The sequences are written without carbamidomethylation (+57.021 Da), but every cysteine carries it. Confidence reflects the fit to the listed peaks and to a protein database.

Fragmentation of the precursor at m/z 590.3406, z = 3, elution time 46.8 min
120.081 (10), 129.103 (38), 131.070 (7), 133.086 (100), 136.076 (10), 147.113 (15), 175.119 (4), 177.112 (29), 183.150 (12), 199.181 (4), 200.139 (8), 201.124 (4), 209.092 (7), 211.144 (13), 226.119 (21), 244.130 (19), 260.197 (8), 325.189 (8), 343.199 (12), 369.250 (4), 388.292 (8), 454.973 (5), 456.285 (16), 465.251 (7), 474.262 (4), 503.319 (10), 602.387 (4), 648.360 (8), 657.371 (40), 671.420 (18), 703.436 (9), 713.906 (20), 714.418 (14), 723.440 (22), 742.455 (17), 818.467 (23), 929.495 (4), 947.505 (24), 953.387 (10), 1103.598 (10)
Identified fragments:
- y1 +K, 147.113
- y2 +L, 260.197
- y3 +K, 388.292
- y4 +D, 503.319
- y5 +V, 602.387
- y6 +T, 703.436
- y7 +D, 818.467
- y8 +E, 947.505
- y10 +GV, 1103.598
- y12++ +PL, 657.371
- y13++ +L, 713.906
- b2 +DK, 244.130
- b3 +V, 343.199
- b4 +L, 456.285
- b7 +PLG, 723.440
- y1-H2O, 129.103
- y8-H2O, 929.495
- y8-H2O++, 465.251
- y12-H2O++, 648.360
- b2-H2O, 226.119
- b3-H2O, 325.189
- int. LP-CO, 183.150
- int. TV, 201.124
- int. LP, 211.144
Peptide call: DKVLPLGVEDTVDKLK
Chance of being right: 99%
Modifications: none
Molecular formula: C79H137N19O26
Calculated monoisotopic mass: 1767.9982 Da
Bond coverage: 13 of 15
Observed mass: 1768.000 Da
Residues the ladder does not order: D1-K2, P5-L6

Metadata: The sample derives from Homo sapiens. Proteolysis was carried out with trypsin. The spectra were recorded with HCD fragmentation.